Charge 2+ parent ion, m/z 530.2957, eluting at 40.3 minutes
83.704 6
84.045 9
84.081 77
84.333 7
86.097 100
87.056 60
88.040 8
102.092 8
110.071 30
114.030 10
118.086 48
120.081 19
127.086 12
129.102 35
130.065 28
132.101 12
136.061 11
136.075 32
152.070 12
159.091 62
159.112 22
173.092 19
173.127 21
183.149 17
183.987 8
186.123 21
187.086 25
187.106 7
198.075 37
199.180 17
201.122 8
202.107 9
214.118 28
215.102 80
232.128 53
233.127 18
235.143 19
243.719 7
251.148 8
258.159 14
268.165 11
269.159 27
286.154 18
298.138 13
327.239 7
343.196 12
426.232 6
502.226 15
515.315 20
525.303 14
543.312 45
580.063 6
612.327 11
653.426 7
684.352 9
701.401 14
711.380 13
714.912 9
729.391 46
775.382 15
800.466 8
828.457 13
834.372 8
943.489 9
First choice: KVDTVWVNV - very high
Modifications: none
Chemical formula: C49H78N12O14
Calculated monoisotopic mass: 1058.5760 Da
Precursor mass error: +0.8 ppm
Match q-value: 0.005
Order taken from the database: K1-D3, T4-V5
Peak identities:
83.704 6 unknown
84.045 9 unknown
84.081 77 Imm-K-NH3
84.333 7 unknown
86.097 100 unknown
87.056 60 Imm-N
88.040 8 Imm-D
102.092 8 unknown
110.071 30 unknown
114.030 10 unknown
118.086 48 y_1
120.081 19 unknown
127.086 12 unknown
129.102 35 unknown
130.065 28 unknown
132.101 12 unknown
136.061 11 unknown
136.075 32 unknown
152.070 12 unknown
159.091 62 Imm-W
159.112 22 unknown
173.092 19 unknown
173.127 21 unknown
183.149 17 unknown
183.987 8 unknown
186.123 21 unknown
187.086 25 unknown
187.106 7 unknown
198.075 37 unknown
199.180 17 unknown
201.122 8 unknown
202.107 9 unknown
214.118 28 y_2-H2O
215.102 80 y_2-NH3
232.128 53 y_2
233.127 18 unknown
235.143 19 unknown
243.719 7 unknown
251.148 8 unknown
258.159 14 unknown
268.165 11 unknown
269.159 27 unknown
286.154 18 unknown
298.138 13 unknown
327.239 7 unknown
343.196 12 b_3
426.232 6 b_4-H2O
502.226 15 internal-DTVW
515.315 20 a_5
525.303 14 b_5-H2O
543.312 45 b_5
580.063 6 unknown
612.327 11 unknown
653.426 7 unknown
684.352 9 unknown
701.401 14 a_6
711.380 13 b_6-H2O
714.912 9 unknown
729.391 46 b_6
775.382 15 unknown
800.466 8 a_7
828.457 13 b_7
834.372 8 unknown
943.489 9 unknown

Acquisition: Species sampled: Homo sapiens. Recorded for this sample: material: kidney tumour tissue; clinical group: renal cell carcinoma; extract: HLA class I immunopeptides (W6/32 immunoprecipitation); fraction: 4. The workflow contained no protease digestion step. MS instrument: Q Exactive HF.